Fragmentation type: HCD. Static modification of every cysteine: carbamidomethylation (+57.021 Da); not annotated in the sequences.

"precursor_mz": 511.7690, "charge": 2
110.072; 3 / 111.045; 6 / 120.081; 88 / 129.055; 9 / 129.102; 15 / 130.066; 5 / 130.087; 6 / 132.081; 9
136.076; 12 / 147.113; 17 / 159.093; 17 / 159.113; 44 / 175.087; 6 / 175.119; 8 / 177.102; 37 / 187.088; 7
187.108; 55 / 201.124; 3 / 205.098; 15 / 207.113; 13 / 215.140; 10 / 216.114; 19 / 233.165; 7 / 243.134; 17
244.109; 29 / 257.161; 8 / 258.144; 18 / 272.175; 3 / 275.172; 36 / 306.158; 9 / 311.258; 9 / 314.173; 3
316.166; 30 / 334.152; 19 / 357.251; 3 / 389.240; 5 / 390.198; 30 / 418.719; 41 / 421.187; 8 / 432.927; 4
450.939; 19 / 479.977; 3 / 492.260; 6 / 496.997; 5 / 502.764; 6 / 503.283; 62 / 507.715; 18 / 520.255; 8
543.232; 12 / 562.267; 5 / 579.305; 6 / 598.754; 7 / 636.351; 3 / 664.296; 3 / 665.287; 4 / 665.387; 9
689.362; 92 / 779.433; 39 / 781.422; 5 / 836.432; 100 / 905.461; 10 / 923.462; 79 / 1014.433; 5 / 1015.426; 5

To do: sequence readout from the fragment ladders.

The precursor m/z of 511.7690 at charge 2+ translates to a neutral mass of 1021.523 Da.

y-ion series, C-terminus onward, starting at 19.018 (water plus a proton):
y1 147.113: +128.095 = K
y2 275.172: +128.059 = Q
y3 390.198: +115.026 = D
y4 503.283: +113.085 = L/I
y5 689.362: +186.079 = W
y6 836.432: +147.070 = F
y7 923.462: +87.030 = S
End of the y ladder to MH+: 99.07 = V

b ions read from the N-terminal end; the starting point is a proton (1.007):
b2 187.108: +186.101 = a gap (could be S + V, in either order)
b4 520.255: +333.147 = a gap (could be F + W, in either order)

The matched peptide reads VSFWIDQK and has a calculated mass of 1021.523 Da. The masses do not tell L from I, so that choice is not read from the ladders.

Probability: 0.99
Labelled peaks: 836.432 [y6]; 689.362 [y5]; 120.081 [imm(F)]; 923.462 [y7]; 503.283 [y4]; 187.108 [b2]; 159.113 [a2]; 418.719 [y6++]; 275.172 [y2]; 390.198 [y3]; 316.166 [b3-H2O]; 258.144 [y2-NH3]; 147.113 [y1]; 159.093 [imm(W)]; 129.102 [y1-H2O]; 905.461 [y7-H2O]; 421.187 [internal SFW]; 257.161 [y2-H2O]; 520.255 [b4]; 502.764 [precursor-H2O++]; 492.260 [a4]; 130.087 [y1-NH3]; 562.267 [internal FWID]